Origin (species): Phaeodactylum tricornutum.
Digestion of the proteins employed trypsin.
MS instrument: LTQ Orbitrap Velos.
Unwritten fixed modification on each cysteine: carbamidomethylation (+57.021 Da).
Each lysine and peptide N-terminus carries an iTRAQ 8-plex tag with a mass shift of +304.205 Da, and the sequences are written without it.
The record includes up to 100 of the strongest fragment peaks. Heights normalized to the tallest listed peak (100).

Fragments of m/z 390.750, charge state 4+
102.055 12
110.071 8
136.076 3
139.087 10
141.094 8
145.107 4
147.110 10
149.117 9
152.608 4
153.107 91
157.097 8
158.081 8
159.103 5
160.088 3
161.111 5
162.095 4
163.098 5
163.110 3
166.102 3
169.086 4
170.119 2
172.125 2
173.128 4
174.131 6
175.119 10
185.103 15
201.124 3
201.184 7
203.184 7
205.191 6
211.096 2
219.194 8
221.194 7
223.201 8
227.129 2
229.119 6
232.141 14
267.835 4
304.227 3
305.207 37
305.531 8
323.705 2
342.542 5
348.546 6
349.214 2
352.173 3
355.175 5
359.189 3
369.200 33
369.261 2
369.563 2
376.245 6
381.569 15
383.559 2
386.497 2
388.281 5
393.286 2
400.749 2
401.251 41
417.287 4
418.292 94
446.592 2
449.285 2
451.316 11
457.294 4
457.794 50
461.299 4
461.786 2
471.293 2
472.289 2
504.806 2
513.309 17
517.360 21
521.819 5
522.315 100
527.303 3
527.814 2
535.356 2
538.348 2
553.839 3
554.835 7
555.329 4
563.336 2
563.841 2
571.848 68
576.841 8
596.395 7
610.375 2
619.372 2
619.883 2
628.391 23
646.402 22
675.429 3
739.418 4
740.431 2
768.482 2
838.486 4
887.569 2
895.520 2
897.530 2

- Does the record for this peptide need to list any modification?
  No, there is none to report.

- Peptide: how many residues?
  A total of 8 residues.

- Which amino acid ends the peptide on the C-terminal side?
  Arginine (R).

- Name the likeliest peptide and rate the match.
  LVELKHGR
Match probability: 0.99

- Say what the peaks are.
  y1 +R at 175.119, y2 +G at 232.141, y3 +H at 369.200, y3²⁺ at 185.103, y4²⁺ +K at 401.251, y4³⁺ at 267.835, y5²⁺ +L at 457.794, y5³⁺ at 305.531, y6²⁺ +E at 522.315, y6³⁺ at 348.546, y7²⁺ +V at 571.848, y7³⁺ at 381.569, b1 +L at 418.292, b2 +V at 517.360, b3 +E at 646.402, b5²⁺ +LK at 596.395, y3-NH3 at 352.173, y5-NH3²⁺ at 449.285, y6-H2O²⁺ at 513.309, y7-NH3²⁺ at 563.336, b3-H2O at 628.391, parent-NH3⁴⁺ at 386.497, int VE-CO at 201.124, int VE at 229.119, int ELK at 675.429, immonium E at 102.055, immonium H at 110.071, y7-NH3²⁺ isotope at 563.841

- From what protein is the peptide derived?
  Uncharacterized protein (PTTT1_LOCUS19954, A0A8J9SUV6), residues 65 to 72.